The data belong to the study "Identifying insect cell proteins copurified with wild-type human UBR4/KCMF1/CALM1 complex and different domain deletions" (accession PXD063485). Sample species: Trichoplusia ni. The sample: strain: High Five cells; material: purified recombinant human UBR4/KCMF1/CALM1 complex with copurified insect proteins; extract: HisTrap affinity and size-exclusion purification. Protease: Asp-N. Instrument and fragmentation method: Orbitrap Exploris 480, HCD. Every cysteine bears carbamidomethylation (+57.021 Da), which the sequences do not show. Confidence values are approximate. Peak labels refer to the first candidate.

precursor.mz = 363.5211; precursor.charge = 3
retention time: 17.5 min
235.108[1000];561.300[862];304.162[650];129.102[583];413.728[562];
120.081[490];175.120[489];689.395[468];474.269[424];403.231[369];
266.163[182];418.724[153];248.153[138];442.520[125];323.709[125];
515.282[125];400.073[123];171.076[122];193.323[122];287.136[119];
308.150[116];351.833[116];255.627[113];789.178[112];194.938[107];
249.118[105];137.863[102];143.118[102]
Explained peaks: 120.081 (Imm-F); 175.120 (y1+); 235.108 (a2+); 255.627 (b4-H2O++); 266.163 (HK internal); 287.136 (y2-NH3+); 304.162 (y2+); 308.150 (b5++); 403.231 (y3+); 413.728 (y7++); 474.269 (y4+); 561.300 (y5+); 689.395 (y6+)
Rank 1: DFHKSAVER
Chance of being right: 99%
Calculated monoisotopic mass: 1087.5411 Da
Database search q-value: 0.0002
Precursor neutral mass: 1087.541 Da
Residues the ladder does not order: D1-F2